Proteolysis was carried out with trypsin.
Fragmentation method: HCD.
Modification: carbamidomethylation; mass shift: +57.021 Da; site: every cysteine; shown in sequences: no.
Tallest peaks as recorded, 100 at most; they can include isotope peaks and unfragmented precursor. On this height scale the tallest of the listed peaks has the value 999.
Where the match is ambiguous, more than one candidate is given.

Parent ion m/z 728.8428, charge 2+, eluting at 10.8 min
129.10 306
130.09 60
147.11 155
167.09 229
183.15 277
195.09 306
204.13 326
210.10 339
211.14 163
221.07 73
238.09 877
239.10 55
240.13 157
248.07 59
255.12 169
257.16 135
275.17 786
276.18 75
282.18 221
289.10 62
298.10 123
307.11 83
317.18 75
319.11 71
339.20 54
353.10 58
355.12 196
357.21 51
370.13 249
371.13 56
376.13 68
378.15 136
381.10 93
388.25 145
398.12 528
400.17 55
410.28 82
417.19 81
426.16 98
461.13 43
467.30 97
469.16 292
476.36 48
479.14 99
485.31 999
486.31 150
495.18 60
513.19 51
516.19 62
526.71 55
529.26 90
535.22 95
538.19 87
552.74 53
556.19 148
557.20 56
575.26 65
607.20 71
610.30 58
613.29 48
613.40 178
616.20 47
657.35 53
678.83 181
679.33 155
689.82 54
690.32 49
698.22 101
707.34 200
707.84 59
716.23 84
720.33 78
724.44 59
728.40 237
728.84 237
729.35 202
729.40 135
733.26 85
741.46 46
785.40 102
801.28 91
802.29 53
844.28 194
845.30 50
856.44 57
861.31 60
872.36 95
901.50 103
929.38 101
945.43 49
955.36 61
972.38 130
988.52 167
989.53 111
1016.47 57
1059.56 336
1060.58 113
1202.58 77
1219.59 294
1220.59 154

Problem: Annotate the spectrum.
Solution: 147.11 (y1 +K) | 204.13 (y2 +G) | 275.17 (y3 +A) | 388.25 (y4 +I) | 485.31 (y5 +P) | 613.40 (y6 +K) | 741.46 (y7 +Q) | 901.50 (y8 +C) | 988.52 (y9 +S) | 1059.56 (y10 +A) | 1219.59 (y11 +C) | 610.30 (y11^2+) | 678.83 (y12^2+ +H) | 238.09 (b2 +[Carbamyl]-GH) | 398.12 (b3 +C) | 469.16 (b4 +A) | 556.19 (b5 +S) | 716.23 (b6 +C) | 844.28 (b7 +Q) | 972.38 (b8 +K) | 535.22 (b9^2+ +P) | 129.10 (y1-18) | 130.09 (y1-17) | 257.16 (y3-18) | 538.19 (b5-18) | 698.22 (b6-18) | 526.71 (b9-17^2+) | 210.10 (a2) | 370.13 (a3) | 720.33 (precursor-17^2+) | 728.84 (precursor^2+) | 183.15 (PI-28 internal) | 211.14 (PI internal) | 248.07 (SC internal) | 282.18 (PIA internal) | 289.10 (CQ internal) | 298.10 (HC internal) | 319.11 (CAS internal) | 339.20 (PIAG internal) | 376.13 (SCQ internal) | 410.28 (KPIA internal) | 417.19 (CQK internal) | 467.30 (QKPI internal) | 479.14 (CASC internal) | 239.10 (b2 M+1) | 276.18 (y3 M+1) | 371.13 (a3 M+1) | 486.31 (y5 M+1) | 557.20 (b5 M+1) | 679.33 (y12^2+ M+1) | 729.35 (precursor^2+ M+1) | 1220.59 (y11 M+1)

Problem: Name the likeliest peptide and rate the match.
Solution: [Carbamyl]-GHCASCQKPIAGK, firm